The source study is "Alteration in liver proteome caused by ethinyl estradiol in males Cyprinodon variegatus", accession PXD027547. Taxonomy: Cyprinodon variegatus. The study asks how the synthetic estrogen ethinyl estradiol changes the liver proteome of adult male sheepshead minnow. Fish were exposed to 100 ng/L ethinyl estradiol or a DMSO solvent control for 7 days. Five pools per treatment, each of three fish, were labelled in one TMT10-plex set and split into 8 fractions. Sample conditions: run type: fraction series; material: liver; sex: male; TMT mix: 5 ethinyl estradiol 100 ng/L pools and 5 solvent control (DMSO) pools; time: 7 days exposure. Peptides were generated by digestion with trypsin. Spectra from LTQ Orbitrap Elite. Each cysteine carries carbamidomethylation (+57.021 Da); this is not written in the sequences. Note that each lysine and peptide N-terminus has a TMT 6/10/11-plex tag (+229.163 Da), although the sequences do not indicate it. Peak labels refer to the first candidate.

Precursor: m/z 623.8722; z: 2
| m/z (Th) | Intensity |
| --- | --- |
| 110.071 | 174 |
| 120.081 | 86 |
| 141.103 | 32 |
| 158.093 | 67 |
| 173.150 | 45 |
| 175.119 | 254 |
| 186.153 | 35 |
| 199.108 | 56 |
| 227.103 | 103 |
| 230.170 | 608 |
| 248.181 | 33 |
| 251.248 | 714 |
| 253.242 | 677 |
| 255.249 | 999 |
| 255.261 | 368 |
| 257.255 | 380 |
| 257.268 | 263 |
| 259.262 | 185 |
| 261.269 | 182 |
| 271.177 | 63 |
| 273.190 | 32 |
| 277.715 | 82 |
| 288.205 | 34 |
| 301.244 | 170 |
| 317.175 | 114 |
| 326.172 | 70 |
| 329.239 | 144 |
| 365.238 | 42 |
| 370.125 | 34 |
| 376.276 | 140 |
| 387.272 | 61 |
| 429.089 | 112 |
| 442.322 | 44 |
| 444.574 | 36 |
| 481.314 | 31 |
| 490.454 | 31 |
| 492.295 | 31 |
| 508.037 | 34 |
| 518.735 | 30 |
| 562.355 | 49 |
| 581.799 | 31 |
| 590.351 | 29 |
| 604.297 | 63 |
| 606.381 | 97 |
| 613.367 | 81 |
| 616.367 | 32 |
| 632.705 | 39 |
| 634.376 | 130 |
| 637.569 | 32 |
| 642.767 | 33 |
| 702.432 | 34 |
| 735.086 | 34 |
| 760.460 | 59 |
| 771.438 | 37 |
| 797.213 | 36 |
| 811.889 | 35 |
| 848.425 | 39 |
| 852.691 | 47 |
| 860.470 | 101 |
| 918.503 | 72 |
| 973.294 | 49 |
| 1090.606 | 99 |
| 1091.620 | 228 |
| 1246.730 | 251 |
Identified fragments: 120.081 -> imm(F), 158.093 -> y1-17, 175.119 -> y1, 230.170 -> tag ion, 271.177 -> y2-17, 288.205 -> y2, 301.244 -> a1, 329.239 -> b1, 387.272 -> y3, 606.381 -> a4, 613.367 -> y5, 616.367 -> b4-18, 634.376 -> b4, 771.438 -> y7, 860.470 -> b6, 918.503 -> y8, 1246.730 -> parent
ID: VFGTPEVLR
Probability: 0.99
Runners-up: n/a
Modified residues: only the fixed ones
Precursor mass error: +1.1 ppm
Share of listed intensity explained: 27%
Cleavages seen: 6 of 8
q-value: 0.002
Protein match: EH domain containing 2 (A0A3Q2C9L1)
Protein's organism: Cyprinodon variegatus
Neutral mass: 1245.730 Da
Order not shown by the fragments: G3-T4, P5-E6